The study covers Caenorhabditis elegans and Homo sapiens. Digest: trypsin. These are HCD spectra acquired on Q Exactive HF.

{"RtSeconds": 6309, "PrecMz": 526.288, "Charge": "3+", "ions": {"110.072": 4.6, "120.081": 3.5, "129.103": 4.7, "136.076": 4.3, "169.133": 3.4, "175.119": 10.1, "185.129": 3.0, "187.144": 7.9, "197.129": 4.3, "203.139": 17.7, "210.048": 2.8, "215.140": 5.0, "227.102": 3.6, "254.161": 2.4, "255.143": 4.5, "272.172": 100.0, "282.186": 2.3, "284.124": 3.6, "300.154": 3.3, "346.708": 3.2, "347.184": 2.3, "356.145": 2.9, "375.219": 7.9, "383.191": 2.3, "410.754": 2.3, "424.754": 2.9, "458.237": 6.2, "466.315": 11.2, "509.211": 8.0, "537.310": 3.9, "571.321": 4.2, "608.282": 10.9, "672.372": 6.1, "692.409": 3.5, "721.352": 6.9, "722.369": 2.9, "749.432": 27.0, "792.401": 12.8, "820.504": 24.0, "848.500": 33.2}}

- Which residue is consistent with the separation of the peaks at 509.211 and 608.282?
  Observed difference: 99.071. Matching residue: valine (V). Residue mass: 99.068.

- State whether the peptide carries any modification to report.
  No, none.

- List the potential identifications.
  DQQHVLALTIADPR, probability 0.99

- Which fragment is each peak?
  {"Imm-H": 110.072, "y1+": 175.119, "internal LA": 185.129, "internal LT-CO": 187.144, "internal LT-H2O": 197.129, "internal LT": 215.140, "y2-H2O+": 254.161, "y2-NH3+": 255.143, "y2+": 272.172, "internal ADP": 284.124, "internal IAD": 300.154, "y4+": 458.237, "b4+": 509.211, "y5+": 571.321, "b5+": 608.282, "y6+": 672.372, "b7+": 792.401}

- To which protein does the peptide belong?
  Putative syntaxin-2 (syx-2, Q20574, Caenorhabditis elegans), residues 57 to 70.

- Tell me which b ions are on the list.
  b4, b5 and b7.

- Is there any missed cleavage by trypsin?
  Missed sites: 0.